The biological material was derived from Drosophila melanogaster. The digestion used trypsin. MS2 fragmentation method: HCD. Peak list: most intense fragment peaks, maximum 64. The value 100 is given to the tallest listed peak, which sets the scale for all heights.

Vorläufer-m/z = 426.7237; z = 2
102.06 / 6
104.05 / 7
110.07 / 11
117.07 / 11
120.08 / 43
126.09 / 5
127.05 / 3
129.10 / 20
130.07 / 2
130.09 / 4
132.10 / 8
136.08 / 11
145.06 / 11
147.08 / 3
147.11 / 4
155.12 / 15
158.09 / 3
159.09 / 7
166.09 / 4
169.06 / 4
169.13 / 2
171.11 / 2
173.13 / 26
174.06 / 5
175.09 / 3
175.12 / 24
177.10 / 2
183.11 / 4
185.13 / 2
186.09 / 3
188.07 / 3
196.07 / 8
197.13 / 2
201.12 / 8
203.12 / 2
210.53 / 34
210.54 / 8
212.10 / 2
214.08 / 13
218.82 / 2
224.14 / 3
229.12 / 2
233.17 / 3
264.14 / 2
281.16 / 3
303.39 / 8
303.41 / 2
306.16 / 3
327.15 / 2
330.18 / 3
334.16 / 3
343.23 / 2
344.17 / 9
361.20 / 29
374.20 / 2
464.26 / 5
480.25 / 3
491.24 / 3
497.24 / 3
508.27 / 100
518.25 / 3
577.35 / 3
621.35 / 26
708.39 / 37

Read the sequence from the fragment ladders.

For the precursor at m/z 426.7237 in charge state 2+, the neutral mass is 851.433 Da.

Stepping through the y ions from the C-terminus, beginning from water plus a proton (19.018):
y1 175.12: +156.10 = R
y2 361.20: +186.08 = W
y3 508.27: +147.07 = F
y4 621.35: +113.08 = L/I
y5 708.39: +87.04 = S
MH+ exceeds the last y ion by 144.05, corresponding to a gap that may be G + S (this step gives no order)

These steps get as far as <gap 144.05>SLFWR, leaving the gaps open. Any L could be I.

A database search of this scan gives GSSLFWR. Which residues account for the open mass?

GS accounts for the 144.05 gap (calc. 144.053).
Total: 851.429 Da calculated, 851.433 Da from the precursor.

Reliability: 99%
Ions assigned: a2 = 117.07 | imm. F = 120.08 | b2-H2O = 127.05 | b2 = 145.06 | y1-NH3 = 158.09 | imm. W = 159.09 | internal-SL-CO = 173.13 | y1 = 175.12 | internal-SL-H2O = 183.11 | internal-SL = 201.12 | b3-H2O = 214.08 | internal-FW-CO = 306.16 | internal-FW = 334.16 | y2-NH3 = 344.17 | y2 = 361.20 | y3-NH3 = 491.24 | y3 = 508.27 | y4 = 621.35 | y5 = 708.39